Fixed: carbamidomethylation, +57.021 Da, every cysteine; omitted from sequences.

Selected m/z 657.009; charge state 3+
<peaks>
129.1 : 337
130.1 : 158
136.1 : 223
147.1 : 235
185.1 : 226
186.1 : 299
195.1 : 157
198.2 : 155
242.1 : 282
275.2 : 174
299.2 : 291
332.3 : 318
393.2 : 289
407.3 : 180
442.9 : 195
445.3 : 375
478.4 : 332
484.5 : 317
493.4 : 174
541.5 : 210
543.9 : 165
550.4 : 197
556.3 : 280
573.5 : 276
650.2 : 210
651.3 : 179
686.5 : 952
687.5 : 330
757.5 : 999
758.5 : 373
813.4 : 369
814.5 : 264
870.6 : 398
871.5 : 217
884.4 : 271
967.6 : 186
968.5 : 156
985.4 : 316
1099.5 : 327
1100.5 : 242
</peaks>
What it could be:
1. NPEHGDYATNLALQLGKK [confident]
Monoisotopic mass: 1968.0065 Da
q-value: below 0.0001
Protein match: Arginine--tRNA ligase (argS, Q9X5M0)
Protein positions: 39-56
Species: Mycolicibacterium smegmatis
Observed mass: 1968.005 Da
Residues whose order the peaks leave open: N1-H4, G5-D6
Ion assignments:
<peaks>
129.1 : 337 [y1-H2O]
130.1 : 158 [unknown]
136.1 : 223 [immonium Y]
147.1 : 235 [y1]
185.1 : 226 [unknown]
186.1 : 299 [unknown]
195.1 : 157 [b2-NH3]
198.2 : 155 [unknown]
242.1 : 282 [unknown]
275.2 : 174 [y2]
299.2 : 291 [unknown]
332.3 : 318 [y3]
393.2 : 289 [unknown]
407.3 : 180 [b7²⁺]
442.9 : 195 [b8²⁺]
445.3 : 375 [y4]
478.4 : 332 [b4]
484.5 : 317 [unknown]
493.4 : 174 [unknown]
541.5 : 210 [unknown]
543.9 : 165 [unknown]
550.4 : 197 [b10²⁺]
556.3 : 280 [y5-NH3]
573.5 : 276 [y5]
650.2 : 210 [b6]
651.3 : 179 [unknown]
686.5 : 952 [y6]
687.5 : 330 [y6 13C]
757.5 : 999 [y7]
758.5 : 373 [y7 13C]
813.4 : 369 [b7]
814.5 : 264 [unknown]
870.6 : 398 [y8]
871.5 : 217 [y8 13C]
884.4 : 271 [b8]
967.6 : 186 [y9-NH3]
968.5 : 156 [unknown]
985.4 : 316 [b9]
1099.5 : 327 [b10]
1100.5 : 242 [b10 13C]
</peaks>

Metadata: The specimen is from Mycolicibacterium smegmatis. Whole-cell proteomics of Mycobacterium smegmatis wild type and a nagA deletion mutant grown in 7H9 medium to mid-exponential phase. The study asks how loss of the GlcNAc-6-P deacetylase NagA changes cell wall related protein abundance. Recorded for this sample: material: whole cells; medium: Middlebrook 7H9; time: mid-exponential phase (OD600 0.8); genotype: wild type. Digested with trypsin. MS instrument: Orbitrap Fusion. Fragment masses are of low resolution, good to about 0.5 m/z.